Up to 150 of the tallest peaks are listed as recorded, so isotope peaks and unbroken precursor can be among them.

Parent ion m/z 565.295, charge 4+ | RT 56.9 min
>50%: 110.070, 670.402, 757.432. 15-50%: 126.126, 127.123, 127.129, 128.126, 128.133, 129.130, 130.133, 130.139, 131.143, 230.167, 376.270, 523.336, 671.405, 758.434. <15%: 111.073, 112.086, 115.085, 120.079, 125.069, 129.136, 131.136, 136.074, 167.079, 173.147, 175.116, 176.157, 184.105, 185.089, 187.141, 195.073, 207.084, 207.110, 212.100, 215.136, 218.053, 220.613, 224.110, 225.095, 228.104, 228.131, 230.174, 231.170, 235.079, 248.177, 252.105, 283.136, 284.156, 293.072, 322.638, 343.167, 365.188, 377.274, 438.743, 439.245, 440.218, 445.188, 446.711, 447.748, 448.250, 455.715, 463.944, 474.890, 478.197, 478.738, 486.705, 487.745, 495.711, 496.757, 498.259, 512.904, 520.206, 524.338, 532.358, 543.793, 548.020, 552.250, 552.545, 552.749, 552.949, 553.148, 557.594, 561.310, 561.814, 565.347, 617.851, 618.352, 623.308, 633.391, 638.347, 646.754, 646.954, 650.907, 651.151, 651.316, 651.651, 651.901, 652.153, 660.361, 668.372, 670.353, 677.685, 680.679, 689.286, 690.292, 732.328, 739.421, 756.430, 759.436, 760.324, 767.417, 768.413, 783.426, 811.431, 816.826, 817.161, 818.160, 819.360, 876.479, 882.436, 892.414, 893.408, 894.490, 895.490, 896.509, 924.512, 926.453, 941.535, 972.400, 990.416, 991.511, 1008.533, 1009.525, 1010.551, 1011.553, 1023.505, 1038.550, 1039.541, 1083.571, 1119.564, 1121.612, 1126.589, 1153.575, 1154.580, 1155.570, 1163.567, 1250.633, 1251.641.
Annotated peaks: 110.070 -> immonium H, 111.073 -> immonium H M+1, 112.086 -> immonium R-NH3, 120.079 -> immonium F, 126.126 -> reporter ion, 127.123 -> reporter ion, 127.129 -> reporter ion, 128.126 -> reporter ion, 128.133 -> reporter ion, 129.130 -> reporter ion, 129.136 -> reporter ion, 130.133 -> reporter ion, 130.139 -> reporter ion, 131.136 -> reporter ion, 131.143 -> reporter ion, 184.105 -> a2, 187.141 -> int TL-CO, 195.073 -> b2-NH3, 207.084 -> int HS-H2O, 212.100 -> b2, 215.136 -> int TL, 224.110 -> int NH-CO, 225.095 -> int HS, 228.131 -> int LN, 230.167 -> tag ion, 231.170 -> tag ion M+1, 252.105 -> int NH, 283.136 -> int PNA, 343.167 -> int DAR, 365.188 -> int LNH, 376.270 -> y1, 377.274 -> y1 M+1, 438.743 -> y5-H2O^2+, 439.245 -> y5-H2O^2+ M+1, 440.218 -> int PDAR, 447.748 -> y5^2+, 448.250 -> y5^2+ M+1, 523.336 -> y2, 524.338 -> y2 M+1, 561.310 -> y7^2+, 561.814 -> y7^2+ M+1, 617.851 -> y8^2+, 618.352 -> y8^2+ M+1, 651.316 -> b6, 668.372 -> y9^2+, 670.402 -> y3, 671.405 -> y3 M+1, 739.421 -> y4-H2O, 757.432 -> y4, 758.434 -> y4 M+1, 759.436 -> y4 M+2, 819.360 -> b8-NH3, 876.479 -> y5-H2O, 894.490 -> y5, 895.490 -> y5 M+1, 991.511 -> y6-NH3, 1008.533 -> y6, 1121.612 -> y7, 1250.633 -> b12, 1251.641 -> b12 M+1
Interpretation: NPDARPNASTLLNHSFFK[+229.1629]
Estimated probability: 0.99
Molecular formula: C98[13C]4H157N28[15N]O29
Explained intensity: 70%
Bond coverage: 11 of 17
Stretches of unproven order: N1-P2, D3-P6, N7-S9

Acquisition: Taxonomy: Mus musculus. Experimental condition: run type: fraction series; material: striatum; mixed conditions: vehicle + L-dopa and sitagliptin + L-dopa; fraction: fraction 09. Protein digestion was performed with trypsin. The mass spectrometer used was Orbitrap Exploris 240, with HCD as the fragmentation method.